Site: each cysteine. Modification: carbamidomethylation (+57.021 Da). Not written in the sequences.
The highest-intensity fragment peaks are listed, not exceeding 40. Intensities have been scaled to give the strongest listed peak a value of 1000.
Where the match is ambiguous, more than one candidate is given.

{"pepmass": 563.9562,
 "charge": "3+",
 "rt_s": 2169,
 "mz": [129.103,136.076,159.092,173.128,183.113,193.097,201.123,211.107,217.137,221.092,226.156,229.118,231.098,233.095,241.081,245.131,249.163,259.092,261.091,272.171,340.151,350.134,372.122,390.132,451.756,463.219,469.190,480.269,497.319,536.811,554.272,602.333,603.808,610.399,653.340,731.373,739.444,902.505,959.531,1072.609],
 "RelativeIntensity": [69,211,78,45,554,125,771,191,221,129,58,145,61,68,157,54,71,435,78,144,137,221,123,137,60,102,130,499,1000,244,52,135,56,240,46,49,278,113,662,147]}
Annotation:
497.32,y4+
201.12,a2+
959.53,y8+
480.27,y8++
259.09,internal EE
739.44,y6+
536.81,y9++
610.40,y5+
350.13,internal GYE
217.14,internal MI-CO
136.08,immonium Y
211.11,b2-H2O+
241.08,internal EE-H2O
1072.61,y9+
229.12,b2+
272.17,y2+
340.15,b3-H2O+
390.13,internal EEM
602.33,y10++
469.19,b4-H2O+
221.09,internal GY
193.10,internal GY-CO
372.12,internal EEM-H2O
902.51,y7+
463.22,internal IGYE
261.09,internal EM
249.16,y4++
233.10,internal EM-CO
231.10,internal EE-CO
451.76,y7++
226.16,internal PK
245.13,internal MI
731.37,y12++
Best match: EVEEMIGYEIPKPR (0.99)
Matched intensity: 89%
Bond coverage: 9 of 13
Protein: Phosphoenolpyruvate-dependent phosphotransferase system (ptsP, P37177)
Protein's organism: Escherichia coli
Order taken from the database: E1-V2, P11-K12, P13-R14

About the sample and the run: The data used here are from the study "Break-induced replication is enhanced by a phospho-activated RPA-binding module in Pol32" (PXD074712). Organisms in this study: Escherichia coli and Saccharomyces cerevisiae. Sample details: material: recombinant Trx-Pol32 RBM (aa 248-264) fusion protein expressed in E. coli; treatment: in vitro kinase reaction with TAP-tagged Rim11. Peptides were produced with trypsin as the protease. Note that the data were acquired on Orbitrap Exploris 480 with HCD fragmentation.